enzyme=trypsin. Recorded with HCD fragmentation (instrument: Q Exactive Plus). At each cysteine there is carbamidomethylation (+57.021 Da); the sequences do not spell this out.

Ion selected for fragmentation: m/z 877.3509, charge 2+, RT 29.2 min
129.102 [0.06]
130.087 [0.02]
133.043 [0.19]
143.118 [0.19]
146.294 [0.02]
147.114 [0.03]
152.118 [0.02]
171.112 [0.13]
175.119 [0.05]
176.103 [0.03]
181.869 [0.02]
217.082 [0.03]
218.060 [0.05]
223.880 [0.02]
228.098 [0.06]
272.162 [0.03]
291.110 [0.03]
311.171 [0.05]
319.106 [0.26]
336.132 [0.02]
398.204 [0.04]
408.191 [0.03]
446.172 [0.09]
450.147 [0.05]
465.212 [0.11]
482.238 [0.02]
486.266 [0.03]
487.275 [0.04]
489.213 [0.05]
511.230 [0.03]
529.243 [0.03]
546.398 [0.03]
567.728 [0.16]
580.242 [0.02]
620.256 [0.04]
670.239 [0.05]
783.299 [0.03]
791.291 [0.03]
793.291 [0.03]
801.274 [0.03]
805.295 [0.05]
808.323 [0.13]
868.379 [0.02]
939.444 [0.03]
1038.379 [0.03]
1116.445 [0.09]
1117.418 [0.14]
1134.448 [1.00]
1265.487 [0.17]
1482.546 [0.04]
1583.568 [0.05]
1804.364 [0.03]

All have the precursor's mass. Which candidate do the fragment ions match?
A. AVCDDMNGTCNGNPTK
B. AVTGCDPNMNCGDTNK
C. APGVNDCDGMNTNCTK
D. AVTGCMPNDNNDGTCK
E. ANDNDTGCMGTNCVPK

The answer is D. b and y ions matched to peaks: 4 for A, 8 for B, 4 for C, 14 for D and 1 for E.

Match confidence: 99%
Peak assignments: 129.10 y1-H2O, 130.09 y1-NH3, 133.04 imm. C(cam), 143.12 a2, 147.11 y1, 171.11 b2, 218.06 GC internal, 272.16 b3, 311.17 b4-H2O, 319.11 TGC internal, 408.19 y3, 450.15 TGCM internal, 465.21 y4, 489.21 b5, 567.73 y10++, 580.24 y5, 620.26 b6, 670.24 PNDNND internal, 783.30 y14-H2O++, 791.29 y7-NH3, 808.32 y7, 1116.45 y10-H2O, 1117.42 y10-NH3, 1134.45 y10, 1265.49 y11, 1482.55 y13, 1583.57 y14